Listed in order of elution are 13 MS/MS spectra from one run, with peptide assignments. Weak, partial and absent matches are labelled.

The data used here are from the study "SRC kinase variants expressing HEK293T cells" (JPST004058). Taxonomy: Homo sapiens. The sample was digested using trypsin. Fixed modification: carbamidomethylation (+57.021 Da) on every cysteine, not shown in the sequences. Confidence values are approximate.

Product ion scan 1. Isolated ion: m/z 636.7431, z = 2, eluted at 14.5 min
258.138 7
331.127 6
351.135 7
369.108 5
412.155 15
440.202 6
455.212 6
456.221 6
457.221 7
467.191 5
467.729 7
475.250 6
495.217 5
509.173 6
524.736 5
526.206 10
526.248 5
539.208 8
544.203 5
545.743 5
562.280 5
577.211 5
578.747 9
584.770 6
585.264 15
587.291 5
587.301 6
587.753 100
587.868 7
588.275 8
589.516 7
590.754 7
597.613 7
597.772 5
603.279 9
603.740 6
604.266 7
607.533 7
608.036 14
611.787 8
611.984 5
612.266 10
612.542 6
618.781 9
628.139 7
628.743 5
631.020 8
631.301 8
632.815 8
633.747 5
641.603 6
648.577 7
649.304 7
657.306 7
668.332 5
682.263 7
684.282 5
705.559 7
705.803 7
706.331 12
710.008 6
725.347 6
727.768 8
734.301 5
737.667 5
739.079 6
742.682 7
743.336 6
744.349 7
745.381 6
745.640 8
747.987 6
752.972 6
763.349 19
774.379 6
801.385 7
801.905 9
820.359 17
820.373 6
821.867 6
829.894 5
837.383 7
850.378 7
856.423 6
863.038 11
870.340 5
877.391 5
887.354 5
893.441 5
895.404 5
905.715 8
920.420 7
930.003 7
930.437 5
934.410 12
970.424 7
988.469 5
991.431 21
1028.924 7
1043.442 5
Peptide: S[Phospho]GGGGGGGGSSWGGR
Probability: 0.99
Modified residues: phosphorylation on S1; Error: +2.8 ppm; Cleavages seen: 10 of 14; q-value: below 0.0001; Source protein: Heterogeneous nuclear ribonucleoprotein A0 (HNRNPA0, Q13151); Protein positions: 270-284; Species: Homo sapiens; Order not fixed by the main ion series: S1-G2, W12-R15
Peak annotations:
* 412.155 = b7-H3PO4
* 475.250 = y4
* 524.736 = y13++
* 526.206 = b9-H3PO4
* 562.280 = y5
* 587.753 = p-H3PO4++
* 631.301 = y6-H2O
* 649.304 = y6
* 706.331 = y7
* 763.349 = y8
* 820.373 = y9
* 877.391 = y10
* 934.410 = y11
* 991.431 = y12

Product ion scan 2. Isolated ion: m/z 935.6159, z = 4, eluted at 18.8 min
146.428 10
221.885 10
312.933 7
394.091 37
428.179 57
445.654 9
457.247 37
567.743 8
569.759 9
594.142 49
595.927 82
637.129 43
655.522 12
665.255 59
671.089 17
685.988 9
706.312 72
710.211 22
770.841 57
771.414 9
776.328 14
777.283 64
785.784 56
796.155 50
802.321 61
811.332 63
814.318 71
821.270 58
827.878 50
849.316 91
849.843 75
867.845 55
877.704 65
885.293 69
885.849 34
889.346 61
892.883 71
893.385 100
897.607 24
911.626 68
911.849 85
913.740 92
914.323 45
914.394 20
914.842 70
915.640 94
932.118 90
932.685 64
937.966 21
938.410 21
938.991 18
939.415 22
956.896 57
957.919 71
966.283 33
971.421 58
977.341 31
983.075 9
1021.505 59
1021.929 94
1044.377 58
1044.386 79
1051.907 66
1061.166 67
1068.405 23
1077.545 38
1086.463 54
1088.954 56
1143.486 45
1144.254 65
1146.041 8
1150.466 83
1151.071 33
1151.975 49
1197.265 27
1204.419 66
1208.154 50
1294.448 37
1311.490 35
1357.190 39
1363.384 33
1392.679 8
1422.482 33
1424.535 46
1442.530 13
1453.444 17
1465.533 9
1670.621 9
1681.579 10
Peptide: KAEQGS[Phospho]EEEGEGEEEEEEGGESKADDPY[Phospho]AHLSK
Probability: 0.60
Peak annotations:
* 457.247 = b4
* 706.312 = y12++
* 770.841 = y13++
* 914.323 = b16++
* 956.896 = y17++
* 1068.405 = b9
* 1150.466 = y20++
* 1294.448 = b12-NH3
* 1311.490 = b12
* 1422.482 = b13-H2O
* 1681.579 = b15-NH3

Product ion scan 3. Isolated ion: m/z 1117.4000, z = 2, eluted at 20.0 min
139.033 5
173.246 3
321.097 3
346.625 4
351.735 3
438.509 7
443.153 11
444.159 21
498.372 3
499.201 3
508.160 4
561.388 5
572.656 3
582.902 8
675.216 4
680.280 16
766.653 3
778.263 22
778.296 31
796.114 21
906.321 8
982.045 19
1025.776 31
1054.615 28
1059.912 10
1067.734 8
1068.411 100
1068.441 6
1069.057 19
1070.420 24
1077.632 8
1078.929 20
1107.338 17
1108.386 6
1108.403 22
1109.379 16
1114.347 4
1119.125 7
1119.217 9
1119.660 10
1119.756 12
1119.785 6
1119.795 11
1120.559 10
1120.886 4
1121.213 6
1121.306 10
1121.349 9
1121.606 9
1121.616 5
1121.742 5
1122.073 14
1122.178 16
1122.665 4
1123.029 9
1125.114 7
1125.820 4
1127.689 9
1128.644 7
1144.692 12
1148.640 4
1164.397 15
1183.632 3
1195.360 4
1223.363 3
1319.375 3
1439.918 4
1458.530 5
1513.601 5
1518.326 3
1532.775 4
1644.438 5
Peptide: [Gln->pyro-Glu]-QVTRDY[Phospho]DEEEQGY[Phospho]DSEK
Probability: 0.45
Lower-ranked matches: [Gln->pyro-Glu]-QVTRDY[Phospho]DEEEQGYDS[Phospho]EK (0.15)
The fragments leave the site open.
Peak annotations (best match):
* 778.263 = y6
* 906.321 = y7
* 1068.411 = p-H3PO4++
* 1108.386 = p-H2O++
* 1164.397 = y9

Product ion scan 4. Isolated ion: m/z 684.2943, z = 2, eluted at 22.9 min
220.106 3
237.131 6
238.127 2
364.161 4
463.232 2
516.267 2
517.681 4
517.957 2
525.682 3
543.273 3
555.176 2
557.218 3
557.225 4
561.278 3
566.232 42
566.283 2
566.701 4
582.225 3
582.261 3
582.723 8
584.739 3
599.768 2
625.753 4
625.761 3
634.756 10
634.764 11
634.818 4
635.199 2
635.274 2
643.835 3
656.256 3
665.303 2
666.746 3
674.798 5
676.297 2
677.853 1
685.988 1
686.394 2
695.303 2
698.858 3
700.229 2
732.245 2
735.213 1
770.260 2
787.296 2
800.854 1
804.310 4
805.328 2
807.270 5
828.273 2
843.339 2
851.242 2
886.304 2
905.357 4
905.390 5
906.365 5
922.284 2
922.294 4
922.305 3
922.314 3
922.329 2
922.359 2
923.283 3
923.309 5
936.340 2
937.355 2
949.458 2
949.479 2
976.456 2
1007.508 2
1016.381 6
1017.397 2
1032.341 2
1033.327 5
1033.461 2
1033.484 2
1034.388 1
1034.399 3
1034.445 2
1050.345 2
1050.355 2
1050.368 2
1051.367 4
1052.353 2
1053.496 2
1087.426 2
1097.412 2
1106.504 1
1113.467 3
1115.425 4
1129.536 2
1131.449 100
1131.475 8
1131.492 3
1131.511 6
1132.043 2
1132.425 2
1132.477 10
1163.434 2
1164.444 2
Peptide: VHPETY[Phospho]EWAR
Probability: 0.99
Modified residues: phosphorylation on Y6; Error: +2.4 ppm; Cleavages seen: 7 of 9; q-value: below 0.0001; Source protein: Transcription elongation factor SPT6 (SUPT6H, Q7KZ85); Protein positions: 1058-1067; Species: Homo sapiens; Order not fixed by the main ion series: W8-R10
Peak annotations:
* 237.131 = b2
* 364.161 = HPE internal
* 463.232 = b4
* 543.273 = y4-H2O
* 557.225 = y8-H2O++
* 561.278 = y4
* 566.232 = y8++
* 625.753 = y9-H2O++
* 634.756 = y9++
* 787.296 = y5-NH3
* 804.310 = y5
* 886.304 = PETY[Phospho]EW internal
* 905.357 = y6
* 906.365 = y6 13C
* 936.340 = b7
* 1016.381 = y7-H2O
* 1034.399 = y7
* 1131.449 = y8

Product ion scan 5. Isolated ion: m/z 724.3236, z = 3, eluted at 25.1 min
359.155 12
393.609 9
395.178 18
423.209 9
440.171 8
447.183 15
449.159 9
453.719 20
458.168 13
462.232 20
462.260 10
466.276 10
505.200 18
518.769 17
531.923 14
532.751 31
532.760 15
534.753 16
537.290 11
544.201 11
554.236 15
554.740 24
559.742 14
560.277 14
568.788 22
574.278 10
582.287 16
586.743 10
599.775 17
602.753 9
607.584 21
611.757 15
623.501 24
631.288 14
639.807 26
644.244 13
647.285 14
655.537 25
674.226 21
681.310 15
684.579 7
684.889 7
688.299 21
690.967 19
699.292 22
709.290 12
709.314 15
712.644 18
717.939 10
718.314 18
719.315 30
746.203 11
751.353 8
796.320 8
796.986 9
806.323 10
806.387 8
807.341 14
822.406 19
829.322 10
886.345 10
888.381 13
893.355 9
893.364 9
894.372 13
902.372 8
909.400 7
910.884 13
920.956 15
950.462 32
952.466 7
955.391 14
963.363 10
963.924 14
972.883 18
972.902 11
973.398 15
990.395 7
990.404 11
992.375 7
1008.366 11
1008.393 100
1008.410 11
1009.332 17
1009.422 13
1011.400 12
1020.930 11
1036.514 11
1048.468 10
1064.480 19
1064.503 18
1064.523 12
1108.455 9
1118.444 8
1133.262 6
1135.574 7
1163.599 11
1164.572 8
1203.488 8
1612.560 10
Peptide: LLEAHEEQNVDSY[Phospho]TESVK
Probability: 0.90
Modified residues: phosphorylation on Y13; Error: +1.0 ppm; Cleavages seen: 8 of 17; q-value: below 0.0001; Source protein: Alpha-soluble NSF attachment protein (NAPA, P54920); Protein positions: 247-264; Species: Homo sapiens; Order not fixed by the main ion series: E3-E7, Y13-T14, E15-K18
Peak annotations:
* 447.183 = y7++
* 462.260 = y4
* 532.751 = b9++
* 554.236 = y9++
* 582.287 = b10++
* 602.753 = y10-NH3++
* 631.288 = b11-NH3++
* 639.807 = b11++
* 718.314 = p-H2O+++
* 796.320 = b13-NH3++
* 806.323 = y6
* 822.406 = b7
* 893.364 = y7
* 910.884 = b15-H2O++
* 950.462 = b8
* 972.902 = y16++
* 973.398 = y16++ 13C
* 990.395 = y8-H2O
* 1008.393 = y8
* 1020.930 = y17-NH3++
* 1036.514 = a9
* 1064.503 = b9
* 1203.488 = y10-H2O

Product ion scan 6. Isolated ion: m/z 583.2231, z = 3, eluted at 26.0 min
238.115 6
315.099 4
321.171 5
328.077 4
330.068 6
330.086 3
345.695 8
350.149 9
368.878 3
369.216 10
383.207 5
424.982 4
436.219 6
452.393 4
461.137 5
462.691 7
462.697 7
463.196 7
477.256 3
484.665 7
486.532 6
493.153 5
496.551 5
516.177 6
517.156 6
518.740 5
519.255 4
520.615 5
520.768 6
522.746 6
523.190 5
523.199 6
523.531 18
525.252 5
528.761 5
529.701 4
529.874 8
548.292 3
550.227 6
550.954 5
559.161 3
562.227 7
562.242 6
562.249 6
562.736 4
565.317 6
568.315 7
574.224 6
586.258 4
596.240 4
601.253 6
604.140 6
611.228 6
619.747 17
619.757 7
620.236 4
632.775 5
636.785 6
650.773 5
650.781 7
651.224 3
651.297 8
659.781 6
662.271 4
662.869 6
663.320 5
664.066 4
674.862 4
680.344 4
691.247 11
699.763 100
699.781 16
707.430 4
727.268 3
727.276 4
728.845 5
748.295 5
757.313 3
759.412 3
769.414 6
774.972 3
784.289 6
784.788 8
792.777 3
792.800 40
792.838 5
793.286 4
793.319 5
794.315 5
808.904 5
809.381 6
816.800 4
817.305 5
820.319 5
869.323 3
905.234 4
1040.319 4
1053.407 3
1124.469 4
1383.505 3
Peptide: YWCDAEY[Phospho]DAYRR
Probability: 0.99
Modified residues: phosphorylation on Y7; Error: -1.3 ppm; Cleavages seen: 6 of 11; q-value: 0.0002; Source protein: Protein transport protein Sec16A (SEC16A, O15027); Protein positions: 1291-1302; Species: Homo sapiens; Order not fixed by the main ion series: A5-Y7, A9-R12
Peak annotations:
* 350.149 = b2
* 477.256 = y3-NH3
* 548.292 = y4-NH3
* 562.227 = y8++
* 565.317 = y4
* 611.228 = y9-NH3++
* 619.747 = y9++
* 663.320 = y5-NH3
* 680.344 = y5
* 691.247 = y10-NH3++
* 699.763 = y10++
* 784.289 = y11-NH3++
* 784.788 = y11-NH3++ 13C
* 792.800 = y11++

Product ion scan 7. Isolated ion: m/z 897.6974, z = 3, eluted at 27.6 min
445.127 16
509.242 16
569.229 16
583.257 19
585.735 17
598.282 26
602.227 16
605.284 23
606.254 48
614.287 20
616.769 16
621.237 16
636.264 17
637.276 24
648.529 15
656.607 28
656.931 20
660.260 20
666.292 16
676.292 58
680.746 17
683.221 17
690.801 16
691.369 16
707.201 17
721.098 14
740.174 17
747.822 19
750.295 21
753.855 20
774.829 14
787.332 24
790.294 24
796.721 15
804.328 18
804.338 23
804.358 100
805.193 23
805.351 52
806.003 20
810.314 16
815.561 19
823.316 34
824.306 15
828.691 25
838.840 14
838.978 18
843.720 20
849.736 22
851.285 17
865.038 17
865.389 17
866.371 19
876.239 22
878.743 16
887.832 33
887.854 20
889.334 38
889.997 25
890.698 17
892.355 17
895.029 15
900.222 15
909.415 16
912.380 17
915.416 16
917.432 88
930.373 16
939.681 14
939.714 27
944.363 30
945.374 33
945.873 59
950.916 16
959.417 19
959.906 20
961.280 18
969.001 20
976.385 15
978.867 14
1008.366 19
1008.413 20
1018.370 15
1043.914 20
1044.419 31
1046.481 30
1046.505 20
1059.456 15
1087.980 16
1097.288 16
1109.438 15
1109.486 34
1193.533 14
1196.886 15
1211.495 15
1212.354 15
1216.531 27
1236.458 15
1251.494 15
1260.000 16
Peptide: GAAS[Phospho]QARGSDSEDGEFEIQAEDDAR
Probability: 0.40
Lower-ranked matches: GAASQARGS[Phospho]DSEDGEFEIQAEDDAR (0.30); GAASQARGSDS[Phospho]EDGEFEIQAEDDAR (0.20)
The fragments leave the site open.
Source protein: ATP-dependent RNA helicase DDX54 (DDX54, Q8TDD1); Protein positions: 31-55; Species: Homo sapiens
Peak annotations (best match):
* 636.264 = b14-H3PO4++
* 676.292 = y6
* 747.822 = y13++
* 787.332 = y7-NH3
* 804.358 = y7
* 823.316 = b16++
* 838.840 = b17-H3PO4++
* 865.038 = p-H3PO4+++
* 887.832 = b17++
* 917.432 = y8
* 944.363 = b18++
* 959.417 = b19-H3PO4++
* 976.385 = y18-H2O++
* 1008.413 = b19++
* 1043.914 = b20++
* 1044.419 = b20++ 13C
* 1046.481 = y9
* 1059.456 = b21-H3PO4++
* 1193.533 = y10

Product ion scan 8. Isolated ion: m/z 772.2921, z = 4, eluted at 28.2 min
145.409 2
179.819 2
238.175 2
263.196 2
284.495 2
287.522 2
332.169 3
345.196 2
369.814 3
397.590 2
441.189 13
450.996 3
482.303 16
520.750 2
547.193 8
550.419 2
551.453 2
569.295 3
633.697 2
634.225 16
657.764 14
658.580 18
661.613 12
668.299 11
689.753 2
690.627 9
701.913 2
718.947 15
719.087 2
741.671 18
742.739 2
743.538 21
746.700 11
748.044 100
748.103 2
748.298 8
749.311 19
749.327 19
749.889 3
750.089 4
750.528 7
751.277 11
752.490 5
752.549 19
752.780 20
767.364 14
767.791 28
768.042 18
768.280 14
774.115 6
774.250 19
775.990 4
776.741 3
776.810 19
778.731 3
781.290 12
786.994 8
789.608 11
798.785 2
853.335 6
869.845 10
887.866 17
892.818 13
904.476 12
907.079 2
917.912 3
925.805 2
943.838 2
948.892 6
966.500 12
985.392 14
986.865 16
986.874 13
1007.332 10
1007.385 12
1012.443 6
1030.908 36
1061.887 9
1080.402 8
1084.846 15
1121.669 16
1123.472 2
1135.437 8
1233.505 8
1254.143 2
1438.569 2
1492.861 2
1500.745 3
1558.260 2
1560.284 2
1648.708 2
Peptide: CRDDSFFGETSHNYHKFDS[Phospho]EY[Phospho]ER
Probability: 0.75
Lower-ranked matches: CRDDSFFGETSHNY[Phospho]HKFDSEY[Phospho]ER (0.10)
The fragments leave the site open.
Source protein: Matrin-3 (MATR3, P43243); Protein positions: 230-252; Species: Homo sapiens
Peak annotations (best match):
* 547.193 = b4
* 634.225 = b5
* 767.791 = p-H2O++++
* 768.042 = p-NH3++++
* 781.290 = b6
* 892.818 = y12++
* 985.392 = b8
* 986.865 = y14++
* 1030.908 = y16-H3PO4++
* 1135.437 = y8-H3PO4

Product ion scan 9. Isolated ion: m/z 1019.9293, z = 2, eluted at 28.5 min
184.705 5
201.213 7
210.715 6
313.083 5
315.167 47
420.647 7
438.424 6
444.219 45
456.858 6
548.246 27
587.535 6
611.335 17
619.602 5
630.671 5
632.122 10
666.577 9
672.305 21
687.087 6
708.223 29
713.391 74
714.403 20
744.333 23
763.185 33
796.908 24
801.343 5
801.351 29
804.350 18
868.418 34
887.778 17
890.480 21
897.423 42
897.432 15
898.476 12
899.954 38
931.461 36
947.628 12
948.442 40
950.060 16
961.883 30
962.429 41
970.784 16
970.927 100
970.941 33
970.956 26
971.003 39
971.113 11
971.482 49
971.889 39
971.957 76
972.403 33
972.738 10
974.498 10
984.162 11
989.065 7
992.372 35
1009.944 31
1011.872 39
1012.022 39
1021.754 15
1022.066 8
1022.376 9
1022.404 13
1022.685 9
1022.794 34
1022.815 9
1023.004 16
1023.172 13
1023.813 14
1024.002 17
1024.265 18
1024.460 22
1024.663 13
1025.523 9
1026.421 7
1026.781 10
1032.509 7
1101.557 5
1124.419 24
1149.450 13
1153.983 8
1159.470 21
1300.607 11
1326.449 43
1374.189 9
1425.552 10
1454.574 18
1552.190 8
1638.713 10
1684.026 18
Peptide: RRDEDMLY[Phospho]S[Phospho]PELAQR
Probability: 0.90
Modified residues: phosphorylation on Y8 and phosphorylation on S9; Error: +2.9 ppm; Cleavages seen: 3 of 14; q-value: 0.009; Source protein: WW domain-binding protein 11 (WBP11, Q9Y2W2); Protein positions: 229-243; Species: Homo sapiens; Order not fixed by the main ion series: R1-D5, M6-Y8, P10-R15
Peak annotations:
* 672.305 = b5
* 713.391 = y6
* 970.941 = p-H3PO4++
* 1159.470 = b8
* 1326.449 = b9
* 1454.574 = b11-H3PO4
* 1638.713 = b13-H3PO4

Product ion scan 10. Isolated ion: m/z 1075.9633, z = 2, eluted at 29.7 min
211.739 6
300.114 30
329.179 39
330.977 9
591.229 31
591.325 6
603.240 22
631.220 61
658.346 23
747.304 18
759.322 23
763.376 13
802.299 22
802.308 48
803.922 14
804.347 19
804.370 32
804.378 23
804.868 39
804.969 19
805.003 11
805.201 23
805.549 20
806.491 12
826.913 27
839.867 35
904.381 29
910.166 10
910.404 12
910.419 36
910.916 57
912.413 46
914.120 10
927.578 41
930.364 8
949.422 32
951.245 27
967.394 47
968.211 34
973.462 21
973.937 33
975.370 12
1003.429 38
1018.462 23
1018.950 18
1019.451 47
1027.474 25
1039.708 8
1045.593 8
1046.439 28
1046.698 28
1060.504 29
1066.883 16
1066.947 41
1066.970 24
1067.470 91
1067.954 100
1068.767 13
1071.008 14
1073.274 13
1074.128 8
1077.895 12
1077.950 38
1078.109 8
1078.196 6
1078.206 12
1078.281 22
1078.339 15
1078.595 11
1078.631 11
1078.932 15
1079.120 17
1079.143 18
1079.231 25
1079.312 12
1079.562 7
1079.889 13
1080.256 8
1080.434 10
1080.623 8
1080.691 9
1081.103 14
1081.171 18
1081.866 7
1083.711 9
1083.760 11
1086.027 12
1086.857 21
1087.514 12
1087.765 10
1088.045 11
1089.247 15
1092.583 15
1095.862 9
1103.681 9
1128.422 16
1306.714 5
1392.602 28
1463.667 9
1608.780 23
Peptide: DTDPDSKPFSLQETY[Phospho]EAK
Probability: 0.90
Modified residues: phosphorylation on Y15; Error: +1.3 ppm; Cleavages seen: 7 of 17; Order not fixed by the main ion series: T2-D3, P4-D5, P8-F9, S10-E16, A17-K18
Peak annotations:
* 329.179 = y3-H2O
* 631.220 = b6
* 759.322 = b7
* 802.299 = y6-H2O
* 804.370 = y13++
* 804.868 = y13++ 13C
* 910.404 = y15++
* 930.364 = y7-H2O
* 967.394 = b16++
* 1003.429 = b9
* 1018.462 = y17++
* 1066.947 = p-H2O++
* 1392.602 = y11

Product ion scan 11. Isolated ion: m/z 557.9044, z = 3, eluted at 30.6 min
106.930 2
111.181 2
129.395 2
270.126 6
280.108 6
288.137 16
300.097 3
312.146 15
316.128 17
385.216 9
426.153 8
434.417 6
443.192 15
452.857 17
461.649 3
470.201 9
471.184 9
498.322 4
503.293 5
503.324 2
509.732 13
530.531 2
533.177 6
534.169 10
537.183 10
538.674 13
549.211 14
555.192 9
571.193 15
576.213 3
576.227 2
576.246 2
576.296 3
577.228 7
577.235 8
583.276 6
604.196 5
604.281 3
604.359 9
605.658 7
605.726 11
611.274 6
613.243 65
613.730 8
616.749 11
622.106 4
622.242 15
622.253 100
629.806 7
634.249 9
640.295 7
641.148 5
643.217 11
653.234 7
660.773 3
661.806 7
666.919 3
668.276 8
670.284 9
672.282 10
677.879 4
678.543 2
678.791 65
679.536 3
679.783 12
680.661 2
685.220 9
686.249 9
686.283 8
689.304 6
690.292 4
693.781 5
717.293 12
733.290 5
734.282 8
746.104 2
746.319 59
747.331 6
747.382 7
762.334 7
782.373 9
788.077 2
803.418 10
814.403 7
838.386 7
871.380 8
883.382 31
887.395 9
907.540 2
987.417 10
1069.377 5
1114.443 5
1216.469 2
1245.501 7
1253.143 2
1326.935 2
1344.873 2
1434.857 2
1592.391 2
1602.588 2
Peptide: EWIECAHGIGY[Phospho]TR
Probability: 0.99
Modified residues: phosphorylation on Y11; Error: +0.1 ppm; Cleavages seen: 7 of 12; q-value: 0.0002; Source protein: NADH dehydrogenase [ubiquinone] iron-sulfur protein 5 (NDUFS5, O43920); Protein positions: 39-51; Species: Homo sapiens; Order not fixed by the main ion series: E1-W2, C5-A6, G10-R13
Peak annotations:
* 288.137 = a2
* 316.128 = b2
* 426.153 = CAHG internal
* 549.211 = y9-NH3++
* 576.213 = y4
* 613.243 = y10-H2O++
* 613.730 = y10-NH3++
* 622.253 = y10++
* 670.284 = y11-NH3++
* 672.282 = y5-NH3
* 678.791 = y11++
* 689.304 = y5
* 746.319 = y6
* 883.382 = y7
* 1114.443 = y9

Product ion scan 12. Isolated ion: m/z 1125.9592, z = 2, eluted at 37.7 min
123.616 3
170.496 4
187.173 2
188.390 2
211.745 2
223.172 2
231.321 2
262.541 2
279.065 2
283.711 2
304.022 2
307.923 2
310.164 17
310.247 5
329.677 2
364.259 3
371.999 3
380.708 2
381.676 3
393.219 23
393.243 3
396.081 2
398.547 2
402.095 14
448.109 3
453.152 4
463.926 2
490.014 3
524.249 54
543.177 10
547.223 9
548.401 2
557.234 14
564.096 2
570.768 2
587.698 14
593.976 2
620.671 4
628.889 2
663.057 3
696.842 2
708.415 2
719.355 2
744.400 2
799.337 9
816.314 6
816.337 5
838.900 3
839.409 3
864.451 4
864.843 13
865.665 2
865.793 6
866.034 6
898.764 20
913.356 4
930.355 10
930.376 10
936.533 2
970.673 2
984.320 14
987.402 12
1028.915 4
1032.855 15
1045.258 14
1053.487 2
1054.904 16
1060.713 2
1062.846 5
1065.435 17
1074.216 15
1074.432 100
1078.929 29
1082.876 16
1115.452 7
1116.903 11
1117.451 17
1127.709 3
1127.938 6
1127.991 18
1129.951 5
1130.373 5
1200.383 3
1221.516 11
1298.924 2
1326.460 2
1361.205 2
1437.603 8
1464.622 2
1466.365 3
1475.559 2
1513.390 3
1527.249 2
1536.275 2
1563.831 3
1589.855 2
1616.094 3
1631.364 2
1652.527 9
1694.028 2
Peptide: [Gln->pyro-Glu]-QPAIMPGQSY[Phospho]GLEDGSCSYK
Probability: 0.55
Lower-ranked matches: [Gln->pyro-Glu]-QPAIMPGQS[Phospho]YGLEDGSCSYK (0.35)
The fragments leave the site open.
Source protein: Heterogeneous nuclear ribonucleoprotein L (HNRNPL, P14866); Protein positions: 456-475; Species: Homo sapiens
Peak annotations (best match):
* 524.249 = b5
* 557.234 = y4
* 816.314 = y7
* 1115.452 = y10
* 1117.451 = p-NH3++

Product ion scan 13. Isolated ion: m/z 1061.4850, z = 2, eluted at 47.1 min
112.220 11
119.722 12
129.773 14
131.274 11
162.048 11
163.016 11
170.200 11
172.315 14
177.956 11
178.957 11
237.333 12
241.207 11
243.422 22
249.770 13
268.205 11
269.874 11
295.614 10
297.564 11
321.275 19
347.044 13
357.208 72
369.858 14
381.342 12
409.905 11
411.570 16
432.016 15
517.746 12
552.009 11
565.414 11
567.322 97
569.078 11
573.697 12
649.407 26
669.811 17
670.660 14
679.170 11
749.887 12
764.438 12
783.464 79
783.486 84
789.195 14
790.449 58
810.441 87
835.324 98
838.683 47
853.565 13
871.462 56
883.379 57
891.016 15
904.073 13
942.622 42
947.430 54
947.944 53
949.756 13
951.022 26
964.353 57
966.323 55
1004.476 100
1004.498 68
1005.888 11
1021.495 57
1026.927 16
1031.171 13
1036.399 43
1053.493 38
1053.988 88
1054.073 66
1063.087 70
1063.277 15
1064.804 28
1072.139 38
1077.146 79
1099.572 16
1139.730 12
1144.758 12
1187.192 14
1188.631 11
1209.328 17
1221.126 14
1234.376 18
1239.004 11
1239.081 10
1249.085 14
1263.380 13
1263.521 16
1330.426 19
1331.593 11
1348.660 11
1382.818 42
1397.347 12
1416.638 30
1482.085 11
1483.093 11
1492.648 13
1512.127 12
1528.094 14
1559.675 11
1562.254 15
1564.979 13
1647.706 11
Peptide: DLKPENLLYY[Phospho]SLDEDSK
Probability: 0.60
Lower-ranked matches: DLKPENLLY[Phospho]YSLDEDSK (0.25)
The fragments leave the site open.
Source protein: Calcium/calmodulin-dependent protein kinase type 1 (CAMK1, Q14012); Protein positions: 141-157; Species: Homo sapiens
Peak annotations (best match):
* 357.208 = b3
* 810.441 = b7
* 883.379 = y14++
* 947.430 = y15++
* 1036.399 = y8
* 1416.638 = b11